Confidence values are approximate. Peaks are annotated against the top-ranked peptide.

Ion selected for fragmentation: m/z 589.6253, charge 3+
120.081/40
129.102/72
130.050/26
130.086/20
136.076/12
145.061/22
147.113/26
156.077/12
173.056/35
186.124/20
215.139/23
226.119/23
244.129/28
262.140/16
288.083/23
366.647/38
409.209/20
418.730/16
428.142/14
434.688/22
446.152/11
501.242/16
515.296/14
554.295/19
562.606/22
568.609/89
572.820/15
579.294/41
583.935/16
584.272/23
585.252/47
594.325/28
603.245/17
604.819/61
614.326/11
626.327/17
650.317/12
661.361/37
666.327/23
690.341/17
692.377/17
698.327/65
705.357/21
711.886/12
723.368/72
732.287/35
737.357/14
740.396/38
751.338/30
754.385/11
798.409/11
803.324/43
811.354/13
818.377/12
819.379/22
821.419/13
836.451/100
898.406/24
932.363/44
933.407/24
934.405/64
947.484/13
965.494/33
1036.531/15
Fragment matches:
* 579.294 = y5
* 692.377 = y6
* 821.419 = y7
* 554.295 = y9²⁺
* 604.819 = y10²⁺
* 661.361 = y11²⁺
* 711.886 = y12²⁺
* 740.396 = y13²⁺
* 173.056 = b2
* 288.083 = b3
* 446.152 = b5
* 515.296 = y5-CH4SO
* 572.820 = y10-CH4SO²⁺
* 428.142 = b5-H2O
* 145.061 = a2
Assignment: DGDGTITTK(+57.02)ELGTVM(+15.99)R [75%]

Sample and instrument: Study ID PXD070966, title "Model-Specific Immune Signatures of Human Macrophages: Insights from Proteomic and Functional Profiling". Sampled organism(s): Homo sapiens. The study compares the proteomes of primary human blood monocyte-derived macrophages with the macrophage-like cell line models THP-1 and BLaER1. Cells were left untreated or stimulated with IFN-gamma or IL-4 for 6, 24 or 48 hours and analysed by label-free proteomics alongside metabolic assays. These runs are primary macrophages from one donor, IFN-gamma-stimulated or untreated at 48 hours. Sample conditions: material: PBMC-derived macrophages; treatment: untreated; time: 48 h; medium: RPMI-1640 with 5% human serum and M-CSF. The proteins were cleaved with trypsin. Instrument and fragmentation method: Orbitrap Exploris 480, HCD.